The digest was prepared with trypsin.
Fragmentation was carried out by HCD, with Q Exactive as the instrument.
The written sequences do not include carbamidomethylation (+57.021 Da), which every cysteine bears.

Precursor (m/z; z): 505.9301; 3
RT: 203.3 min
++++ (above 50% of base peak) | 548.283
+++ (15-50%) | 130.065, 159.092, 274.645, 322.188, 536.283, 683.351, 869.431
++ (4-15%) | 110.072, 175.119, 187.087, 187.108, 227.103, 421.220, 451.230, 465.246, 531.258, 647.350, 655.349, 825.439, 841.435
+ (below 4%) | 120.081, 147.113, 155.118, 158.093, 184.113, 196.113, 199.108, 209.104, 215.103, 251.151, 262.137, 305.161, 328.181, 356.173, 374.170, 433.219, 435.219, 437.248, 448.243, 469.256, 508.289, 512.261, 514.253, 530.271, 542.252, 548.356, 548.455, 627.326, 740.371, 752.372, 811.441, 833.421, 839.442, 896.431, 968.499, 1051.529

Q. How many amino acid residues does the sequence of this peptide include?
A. Length: 12 residues.

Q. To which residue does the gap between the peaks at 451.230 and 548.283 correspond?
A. With a residue mass of 97.053, proline (P) matches the gap of 97.053.

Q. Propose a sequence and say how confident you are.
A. DVIHAFWVPEFR (prob. 0.99)

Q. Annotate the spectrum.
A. 548.28: y4+ | 274.65: y4++ | 322.19: y2+ | 683.35: b6+ | 869.43: b7+ | 536.28: b5+ | 159.09: W immonium | 451.23: y3+ | 187.11: a2+ | 841.44: a7+ | 465.25: b4+ | 175.12: y1+ | 227.10: internal PE | 110.07: H immonium | 531.26: y4-NH3+ | 647.35: y5+ | 120.08: F immonium | 305.16: y2-NH3+ | 199.11: internal PE-CO | 209.10: internal HA | 435.22: b7++ | 968.50: b8+ | 215.10: b2+ | 251.15: internal IH | 356.17: internal HAF | 542.25: internal HAFW | 508.29: a5+ | 158.09: y1-NH3+ | 1051.53: y8+ | 469.26: internal IHAF | 530.27: y4-H2O+ | 437.25: a4+ | 374.17: internal PEF | 433.22: y3-H2O+

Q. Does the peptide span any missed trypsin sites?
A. No, none.

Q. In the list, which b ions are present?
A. b2, b4, b5, b6, b7 and b8.

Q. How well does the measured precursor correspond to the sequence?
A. By calculation the m/z is 505.9296, which means an error of +0.9 ppm.